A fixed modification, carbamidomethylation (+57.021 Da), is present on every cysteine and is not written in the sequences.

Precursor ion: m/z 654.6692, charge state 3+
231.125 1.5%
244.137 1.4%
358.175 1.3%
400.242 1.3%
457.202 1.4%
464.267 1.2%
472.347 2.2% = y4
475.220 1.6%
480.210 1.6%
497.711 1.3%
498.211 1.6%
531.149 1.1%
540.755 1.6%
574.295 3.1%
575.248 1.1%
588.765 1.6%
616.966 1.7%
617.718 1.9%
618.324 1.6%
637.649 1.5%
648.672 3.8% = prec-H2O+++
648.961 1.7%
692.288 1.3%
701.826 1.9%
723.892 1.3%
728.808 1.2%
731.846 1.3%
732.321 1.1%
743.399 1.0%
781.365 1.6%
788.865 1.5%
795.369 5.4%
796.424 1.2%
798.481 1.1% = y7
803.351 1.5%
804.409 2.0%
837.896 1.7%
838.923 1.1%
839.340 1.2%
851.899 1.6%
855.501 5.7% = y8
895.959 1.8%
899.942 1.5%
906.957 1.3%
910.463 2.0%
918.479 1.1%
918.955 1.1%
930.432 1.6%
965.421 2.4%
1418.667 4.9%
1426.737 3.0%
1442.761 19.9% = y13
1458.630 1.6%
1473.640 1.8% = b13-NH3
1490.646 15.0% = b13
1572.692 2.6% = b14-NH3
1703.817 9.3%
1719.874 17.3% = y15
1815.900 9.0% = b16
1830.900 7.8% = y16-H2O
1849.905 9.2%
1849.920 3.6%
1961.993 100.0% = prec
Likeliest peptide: LENYPIPELGPNDVLLK with a calcium ion in place of two protons (+37.947 Da) (unlocalised) (confidence 40%)
Observed mass: 1960.986 Da

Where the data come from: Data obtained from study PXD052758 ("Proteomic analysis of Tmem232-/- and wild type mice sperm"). The sample material stems from Mus musculus. Sample details: material: sperm from caudal epididymis; time: 8 weeks old; multiplexed genotypes: Tmem232 knockout and wild type. The digestion used trypsin. These spectra were measured on timsTOF Pro. Peaks come from MaxQuant's processed lists, in which most multiply charged fragments are given as 1+.